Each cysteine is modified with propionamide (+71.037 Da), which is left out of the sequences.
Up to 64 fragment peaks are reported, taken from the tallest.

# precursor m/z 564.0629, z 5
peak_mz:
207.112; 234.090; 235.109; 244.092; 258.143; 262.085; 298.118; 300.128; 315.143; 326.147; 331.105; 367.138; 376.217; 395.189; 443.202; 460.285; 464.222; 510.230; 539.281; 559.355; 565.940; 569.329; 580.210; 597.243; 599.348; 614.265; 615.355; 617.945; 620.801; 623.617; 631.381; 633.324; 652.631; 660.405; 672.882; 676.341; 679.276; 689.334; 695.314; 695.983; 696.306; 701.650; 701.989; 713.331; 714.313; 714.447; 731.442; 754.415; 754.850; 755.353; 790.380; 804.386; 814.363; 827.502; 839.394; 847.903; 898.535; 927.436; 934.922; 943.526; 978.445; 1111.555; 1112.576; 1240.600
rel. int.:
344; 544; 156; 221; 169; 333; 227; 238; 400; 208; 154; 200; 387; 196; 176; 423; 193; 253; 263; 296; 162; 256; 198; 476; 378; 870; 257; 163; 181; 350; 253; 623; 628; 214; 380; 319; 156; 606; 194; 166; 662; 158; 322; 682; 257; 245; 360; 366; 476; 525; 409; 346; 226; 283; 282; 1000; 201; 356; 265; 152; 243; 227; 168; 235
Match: WQQGNVFSCSVMHEALHNHYTQK at M+1
How sure: 0.90
Modifications: only the fixed ones
Formula: C123H179N37O36S2
Calculated monoisotopic mass: 2814.2755 Da
Matched intensity: 62%
Precursor neutral mass: 2815.278 Da (M+1 peak)
Order not shown by the fragments: W1-Q2, G4-N5, A15-L16, T21-K23
Fragment annotation: 234.090 (int(SC-CO)) | 258.143 (y2-NH3) | 262.085 (int(SC)) | 298.118 (b2-NH3) | 300.128 (int(QGN)) | 315.143 (b2) | 376.217 (y3) | 443.202 (b3) | 464.222 (y7^2) | 539.281 (y4) | 597.243 (b5-NH3) | 614.265 (b5) | 620.801 (y10^2) | 623.617 (y15^3) | 652.631 (y16^3) | 676.341 (y5) | 689.334 (y11^2) | 695.314 (b6-H2O) | 696.306 (b6-NH3) | 701.650 (y17^3) | 701.989 (y17^3 isotope) | 713.331 (b6) | 754.850 (y12^2) | 755.353 (y12^2 isotope) | 790.380 (y6) | 804.386 (y13^2) | 839.394 (y14-NH3^2) | 847.903 (y14^2) | 927.436 (y7) | 934.922 (y15^2) | 978.445 (y16^2) | 1111.555 (y9) | 1240.600 (y10)
Further peaks fit a co-eluting peptide: FSHEEIAM[Oxidation]ATVTALR (3+, m/z 564.62): 460.285 (y4) | 559.355 (y5) | 660.405 (y6) | 731.442 (y7) | 814.363 (b7)

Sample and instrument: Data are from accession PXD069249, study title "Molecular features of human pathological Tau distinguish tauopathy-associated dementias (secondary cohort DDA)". The sample was sourced from Homo sapiens. Conditions of this sample: material: brain tissue, Brodmann area 39; extract: sarkosyl-insoluble fraction; clinical group: progressive supranuclear palsy. Digestion was done with trypsin. MS/MS on Q Exactive HF, fragmentation by HCD.